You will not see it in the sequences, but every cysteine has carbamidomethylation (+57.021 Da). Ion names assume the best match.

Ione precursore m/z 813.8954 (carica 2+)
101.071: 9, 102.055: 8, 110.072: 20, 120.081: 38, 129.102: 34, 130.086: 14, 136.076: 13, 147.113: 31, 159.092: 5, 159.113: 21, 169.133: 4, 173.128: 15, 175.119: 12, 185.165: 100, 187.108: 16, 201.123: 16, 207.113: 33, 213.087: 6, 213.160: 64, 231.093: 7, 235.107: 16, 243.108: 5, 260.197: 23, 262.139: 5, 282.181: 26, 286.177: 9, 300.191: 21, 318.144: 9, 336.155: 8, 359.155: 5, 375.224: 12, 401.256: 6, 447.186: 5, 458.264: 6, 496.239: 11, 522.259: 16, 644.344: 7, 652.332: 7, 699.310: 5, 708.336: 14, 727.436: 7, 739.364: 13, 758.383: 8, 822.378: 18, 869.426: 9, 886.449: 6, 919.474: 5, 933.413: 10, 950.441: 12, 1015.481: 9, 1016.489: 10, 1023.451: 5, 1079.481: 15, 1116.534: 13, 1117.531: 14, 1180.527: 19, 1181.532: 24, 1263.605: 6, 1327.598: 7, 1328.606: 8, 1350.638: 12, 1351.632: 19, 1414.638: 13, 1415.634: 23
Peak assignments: 101.071: imm(Q), 102.055: imm(E), 120.081: imm(F), 129.102: y1-H2O+, 130.086: y1-NH3+, 147.113: y1+, 159.092: imm(W), 173.128: internal LS-CO, 185.165: a2+, 201.123: internal LS, 207.113: internal SF-CO, 213.160: b2+, 235.107: internal SF, 243.108: internal QN, 260.197: y2+, 282.181: b3-H2O+, 300.191: b3+, 318.144: internal SFT-H2O, 336.155: internal SFT, 359.155: internal TEQ, 375.224: y3+, 458.264: y4-CH4SO+, 522.259: y4+, 644.344: y5-CH4SO+, 699.310: y11-NH3++, 708.336: y5+, 758.383: y6-CH4SO+, 822.378: y6+, 933.413: y7-NH3+, 950.441: y7+, 1015.481: y8-CH4SO+, 1016.489: y8-CH4SO+ isotope, 1079.481: y8+, 1116.534: y9-CH4SO+, 1117.531: y9-CH4SO+ isotope, 1180.527: y9+, 1181.532: y9+ isotope, 1263.605: y10-CH4SO+, 1327.598: y10+, 1328.606: y10+ isotope, 1350.638: y11-CH4SO+, 1351.632: y11-CH4SO+ isotope, 1414.638: y11+
Top candidate: VLSFTEQNWM(ox)DLK 99%
Modifications: oxidation on M10 | Chemical formula: C73H111N17O23S | Precursor mass error: +0.2 ppm | Intensity explained: 78% | Cleavages seen: 11 of 12 | Taxon: Mus musculus | Observed mass: 1625.776 Da | Order taken from the database: V1-L2

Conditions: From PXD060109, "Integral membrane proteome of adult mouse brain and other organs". The biological source of the sample is Mus musculus. Experimental condition: genotype: wild type; material: kidney; extract: integral membrane fraction (carbonate-extracted); time: adult. Cleaved with trypsin.